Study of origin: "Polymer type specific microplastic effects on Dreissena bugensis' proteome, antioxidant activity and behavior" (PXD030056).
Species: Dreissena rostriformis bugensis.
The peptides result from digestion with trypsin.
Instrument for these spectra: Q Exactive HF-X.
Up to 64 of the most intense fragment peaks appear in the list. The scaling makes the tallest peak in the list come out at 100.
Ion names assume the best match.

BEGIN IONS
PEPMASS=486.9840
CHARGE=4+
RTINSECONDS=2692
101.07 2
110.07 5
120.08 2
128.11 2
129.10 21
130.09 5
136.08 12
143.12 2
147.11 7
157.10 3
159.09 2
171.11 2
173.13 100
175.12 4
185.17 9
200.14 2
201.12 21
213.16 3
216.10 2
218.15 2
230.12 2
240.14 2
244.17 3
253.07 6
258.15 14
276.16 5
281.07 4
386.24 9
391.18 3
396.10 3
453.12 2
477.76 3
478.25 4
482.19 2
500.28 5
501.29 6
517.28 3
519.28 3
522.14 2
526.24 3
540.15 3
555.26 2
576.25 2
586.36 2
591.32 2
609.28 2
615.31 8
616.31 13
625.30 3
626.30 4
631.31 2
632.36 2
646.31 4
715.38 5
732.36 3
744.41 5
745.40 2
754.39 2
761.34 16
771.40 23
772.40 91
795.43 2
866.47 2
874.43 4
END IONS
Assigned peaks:
y1	147.11
y2	276.16
y3	391.18
y4	519.28
y5	632.36
y6	795.43
y7	866.47
y14+++	517.28
b2	281.07
b3	396.10
b4	453.12
b5	540.15
y1-H2O	129.10
y1-NH3	130.09
y2-H2O	258.15
b5-H2O	522.14
b9-NH3++	482.19
a2	253.07
imm. Q	101.07
imm. H	110.07
imm. Y	136.08
ID: C(pyrocam)HDGSKPSQVAYLKDEK
Certainty: medium, 75%
Alternative assignments: none